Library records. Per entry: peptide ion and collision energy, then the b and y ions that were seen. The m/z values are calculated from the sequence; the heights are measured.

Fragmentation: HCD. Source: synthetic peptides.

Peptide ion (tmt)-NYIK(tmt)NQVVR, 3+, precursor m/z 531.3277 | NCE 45
m/z=175.119; y=999; id=y1
m/z=274.187; y=110; id=y2
m/z=344.213; y=490; id=b1
m/z=373.256; y=70; id=y3
m/z=486.811; y=40; id=y6²⁺
m/z=489.313; y=470; id=b4²⁺
m/z=501.314; y=100; id=y4
m/z=507.276; y=699; id=b2
m/z=543.353; y=20; id=y7²⁺
m/z=546.334; y=430; id=b5²⁺
m/z=610.364; y=330; id=b6²⁺
m/z=615.357; y=130; id=y5
m/z=620.361; y=300; id=b3
m/z=624.885; y=70; id=y8²⁺
m/z=659.898; y=40; id=b7²⁺
m/z=972.615; y=50; id=y6
m/z=1085.699; y=20; id=y7
m/z=1091.661; y=60; id=b5

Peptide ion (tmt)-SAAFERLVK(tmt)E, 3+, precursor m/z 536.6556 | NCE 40
m/z=317.202; y=240; id=b1
m/z=388.239; y=350; id=b2
m/z=437.290; y=330; id=y5²⁺
m/z=446.248; y=290; id=b6²⁺
m/z=459.276; y=999; id=b3
m/z=502.790; y=50; id=b7²⁺
m/z=505.318; y=879; id=y2
m/z=552.324; y=60; id=b8²⁺
m/z=604.387; y=589; id=y3
m/z=606.345; y=629; id=b4
m/z=610.864; y=90; id=y8²⁺
m/z=646.382; y=130; id=y9²⁺
m/z=717.471; y=340; id=y4
m/z=735.387; y=280; id=b5

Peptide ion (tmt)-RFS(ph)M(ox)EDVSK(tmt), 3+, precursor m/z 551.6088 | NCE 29
m/z=193.639; y=70; id=b1²⁺
m/z=267.173; y=100; id=b2²⁺
m/z=281.692; y=40; id=y3²⁺
m/z=350.673; y=310; id=b3²⁺
m/z=376.276; y=380; id=y1
m/z=424.190; y=50; id=b4²⁺
m/z=463.308; y=999; id=y2
m/z=488.712; y=549; id=b5²⁺
m/z=546.225; y=839; id=b6²⁺
m/z=562.376; y=959; id=y3
m/z=595.759; y=360; id=b7²⁺
m/z=677.403; y=410; id=y4
m/z=806.446; y=130; id=y5
m/z=953.481; y=100; id=y6
m/z=976.416; y=50; id=b5